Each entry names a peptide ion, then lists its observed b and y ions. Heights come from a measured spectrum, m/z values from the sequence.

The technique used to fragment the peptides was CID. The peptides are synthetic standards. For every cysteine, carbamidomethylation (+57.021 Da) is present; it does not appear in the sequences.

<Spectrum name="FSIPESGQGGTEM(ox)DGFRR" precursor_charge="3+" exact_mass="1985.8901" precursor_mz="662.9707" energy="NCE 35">
<productMz>235.108 331.220 348.192 399.190 445.245 463.711 478.288 514.235 535.310 542.746 571.256 635.286 650.337 707.312 718.341 771.834 820.360 846.399 876.902 903.421 920.418 926.415 960.442 1141.505 1190.532 1452.595</productMz>
<y>0.02 0.02 0.01 0.01 0.01 0.01 0.01 0.01 0.01 0.01 0.01 0.01 0.01 0.02 0.01 0.02 1.00 0.01 0.07 0.01 0.02 0.01 0.01 0.01 0.01 0.01</y>
<annotation>"b2+" "y2+" "b3+" "y6++" "b4+" "y7++" "y3+" "y8++" "y4+" "y9++" "y10++" "y11++" "y5+" "y13++" "b7+" "y14++" "y15++" "b8+" "y16++" "b9+" "y17++" "y7+" "b10+" "y10+" "b12+" "b14+"</annotation>
</Spectrum>

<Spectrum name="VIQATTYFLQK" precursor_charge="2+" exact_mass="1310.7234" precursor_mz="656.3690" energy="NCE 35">
<productMz>213.160 275.171 341.218 349.697 388.255 400.221 412.255 450.745 486.263 513.303 535.324 550.293 606.835 614.351 698.387 777.414 799.435 900.483 924.483 971.520 1037.567 1099.578 1165.625 1212.662</productMz>
<y>0.07 0.08 0.29 0.01 0.23 0.01 0.17 0.02 0.01 0.14 0.37 1.00 0.07 0.16 0.40 0.14 0.40 0.44 0.20 0.60 0.21 0.44 0.23 0.01</y>
<annotation>"b2+" "y2+" "b3+" "y5++" "y3+" "y6++" "b4+" "y7++" "y8++" "b5+" "y4+" "y9++" "y10++" "b6+" "y5+" "b7+" "y6+" "y7+" "b8+" "y8+" "b9+" "y9+" "b10+" "y10+"</annotation>
</Spectrum>

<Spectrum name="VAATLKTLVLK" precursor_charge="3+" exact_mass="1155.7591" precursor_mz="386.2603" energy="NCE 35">
<productMz>147.113 171.113 180.136 236.678 242.150 260.197 287.202 292.692 343.198 343.216 351.250 359.265 399.758 407.792 449.292 456.282 458.315 472.349 493.834 505.834 529.353 573.397 584.377 685.424 701.492 798.508 814.576 897.577 915.624 986.661</productMz>
<y>0.01 0.15 0.01 0.01 0.02 0.01 0.01 0.01 0.01 0.01 0.01 0.02 0.01 0.02 0.01 0.01 0.06 0.02 1.00 0.01 0.89 0.04 0.01 0.01 0.01 0.01 0.01 0.01 0.01 0.01</y>
<annotation>"y1+" "b2+" "y3++" "y4++" "b3+" "y2+" "y5++" "b6++" "b4+" "b7++" "y6++" "y3+" "b8++" "y7++" "b9++" "b5+" "y8++" "y4+" "y9++" "b10++" "y10++" "y5+" "b6+" "b7+" "y6+" "b8+" "y7+" "b9+" "y8+" "y9+"</annotation>
</Spectrum>

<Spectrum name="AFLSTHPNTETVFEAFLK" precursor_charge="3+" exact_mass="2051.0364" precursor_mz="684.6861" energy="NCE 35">
<productMz>204.136 219.113 239.655 260.197 304.176 329.171 332.197 377.698 377.710 407.265 419.229 427.245 477.768 478.302 485.243 520.277 542.290 549.764 592.814 600.288 607.345 649.822 649.835 657.336 698.361 723.357 754.388 754.413 766.891 787.878 817.415 823.396 853.482 860.931 868.431 896.931 917.473 953.473 954.529 969.479 991.007 1083.572 1098.521 1184.620 1199.569 1298.638 1298.663 1395.715</productMz>
<y>0.01 0.10 0.01 0.01 0.01 0.01 0.06 0.03 0.03 0.05 0.02 0.04 0.03 0.07 0.02 0.01 0.02 0.06 0.07 0.13 0.11 0.15 0.15 0.12 0.03 0.05 0.50 0.50 0.02 0.02 0.08 0.05 0.13 0.37 0.02 0.02 1.00 0.05 0.18 0.02 0.01 0.02 0.04 0.01 0.03 0.01 0.01 0.01</y>
<annotation>"y3++" "b2+" "y4++" "y2+" "y5++" "b6++" "b3+" "b7++" "y6++" "y3+" "b4+" "y7++" "y8++" "y4+" "b9++" "b5+" "y9++" "b10++" "y10++" "b11++" "y5+" "b12++" "y11++" "b6+" "y12++" "b13++" "b7+" "y6+" "y13++" "b14++" "y14++" "b15++" "y7+" "y15++" "b8+" "b16++" "y16++" "b17++" "y8+" "b9+" "y17++" "y9+" "b10+" "y10+" "b11+" "b12+" "y11+" "y12+"</annotation>
</Spectrum>